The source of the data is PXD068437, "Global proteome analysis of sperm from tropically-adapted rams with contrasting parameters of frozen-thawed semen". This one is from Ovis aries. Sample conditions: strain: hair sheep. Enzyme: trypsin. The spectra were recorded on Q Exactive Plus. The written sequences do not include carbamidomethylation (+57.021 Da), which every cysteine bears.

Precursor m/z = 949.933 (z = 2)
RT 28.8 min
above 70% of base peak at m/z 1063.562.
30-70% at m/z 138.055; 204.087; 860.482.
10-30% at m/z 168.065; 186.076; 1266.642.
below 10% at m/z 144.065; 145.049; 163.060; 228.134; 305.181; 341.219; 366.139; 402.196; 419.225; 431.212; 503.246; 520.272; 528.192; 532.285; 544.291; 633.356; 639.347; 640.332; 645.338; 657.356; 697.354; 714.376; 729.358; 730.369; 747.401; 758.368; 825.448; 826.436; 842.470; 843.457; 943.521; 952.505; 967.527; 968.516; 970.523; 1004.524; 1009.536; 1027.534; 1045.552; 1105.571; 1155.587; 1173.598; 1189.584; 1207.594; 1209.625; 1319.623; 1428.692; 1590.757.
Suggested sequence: IN(+1038.38)ITNTGK (0.90)
Modifications: an N-glycan of composition HexNAc2Hex3Fuc1 on N2; Chemical formula: C76H131N13O42; Theoretical neutral mass: 1897.8515 Da; Cleavages seen: 7 of 7; Stretches of unproven order: none
Explained peaks:
- 138.055: ox HexNAc fragment
- 144.065: ox HexNAc fragment
- 168.065: ox HexNAc-2H2O
- 186.076: ox HexNAc-H2O
- 204.087: ox HexNAc
- 228.134: b2
- 305.181: y3
- 341.219: b3
- 366.139: ox HexHexNAc
- 402.196: y4-17
- 419.225: y4
- 503.246: y5-17
- 520.272: y5
- 528.192: ox Hex2HexNAc
- 532.285: Y1(2+)
- 633.356: y6
- 639.347: b6-18
- 640.332: b6-17
- 657.356: b6
- 697.354: b7-17
- 714.376: b7
- 730.369: y7-17
- 747.401: y7
- 860.482: Y0
- 1063.562: Y1
- 1209.625: Y1+Fuc
- 1266.642: Y2
- 1428.692: Y3
- 1590.757: Y4